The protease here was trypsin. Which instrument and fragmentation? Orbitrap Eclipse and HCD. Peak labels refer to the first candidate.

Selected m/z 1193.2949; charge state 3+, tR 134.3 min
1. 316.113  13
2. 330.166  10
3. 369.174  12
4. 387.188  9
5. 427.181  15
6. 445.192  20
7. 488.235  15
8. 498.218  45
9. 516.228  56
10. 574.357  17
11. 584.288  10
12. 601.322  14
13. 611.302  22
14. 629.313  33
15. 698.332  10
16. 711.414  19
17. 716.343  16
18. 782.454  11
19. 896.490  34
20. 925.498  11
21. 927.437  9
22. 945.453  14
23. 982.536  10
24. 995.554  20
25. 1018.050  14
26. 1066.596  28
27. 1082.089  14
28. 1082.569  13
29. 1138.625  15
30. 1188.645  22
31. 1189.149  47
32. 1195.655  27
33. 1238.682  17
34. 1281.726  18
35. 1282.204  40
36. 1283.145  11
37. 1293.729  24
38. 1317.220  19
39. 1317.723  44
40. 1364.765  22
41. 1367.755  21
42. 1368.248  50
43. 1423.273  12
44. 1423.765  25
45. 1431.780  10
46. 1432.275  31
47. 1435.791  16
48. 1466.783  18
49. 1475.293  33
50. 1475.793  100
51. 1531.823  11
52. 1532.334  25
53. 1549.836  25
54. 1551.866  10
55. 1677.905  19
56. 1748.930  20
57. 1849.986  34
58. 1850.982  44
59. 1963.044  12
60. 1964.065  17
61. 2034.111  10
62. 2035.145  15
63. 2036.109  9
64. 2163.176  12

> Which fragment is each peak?
ion	m/z
y5	574.357
y6 +H	711.414
y7 +A	782.454
y8 +N	896.490
y9 +V	995.554
y10 +A	1066.596
y12 +VQ	1293.729
y13 +A	1364.765
y14 +A	1435.791
y15 +N	1549.836
y16 +Q	1677.905
y17 +A	1748.930
y18 +T	1849.986
y18^2	925.498
y19 +I	1963.044
y20 +A	2034.111
y23^2 +TLQ	1188.645
y25^2 +SV	1281.726
y26^2 +A	1317.220
y27^2 +T	1367.755
y28^2 +Q	1431.780
y29^2 +S	1475.293
y30^2 +L	1531.823
b3 +SLE	330.166
b4 +D	445.192
b5 +A	516.228
b6 +L	629.313
b7 +S	716.343
b9 +QT	945.453
y28-17^2	1423.273
y29-17^2	1466.783
b4-18	427.181
b5-18	498.218
b6-18	611.302
b7-18	698.332
b9-18	927.437
a5	488.235
a6	601.322
int EDA	316.113
int DALS	387.188
y23^2 13C	1189.149
y26^2 13C	1317.723
y27^2 13C	1368.248
y28-17^2 13C	1423.765
y28^2 13C	1432.275
y29^2 13C	1475.793
y30^2 13C	1532.334
y18 13C	1850.982

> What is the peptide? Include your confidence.
1. SLEDALSQTASVTLQAITAQNAAVQAVNAHSNILK	0.99

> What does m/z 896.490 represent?
m/z 896.490, ion y8, the last 8 residues (NAHSNILK), charge 1+.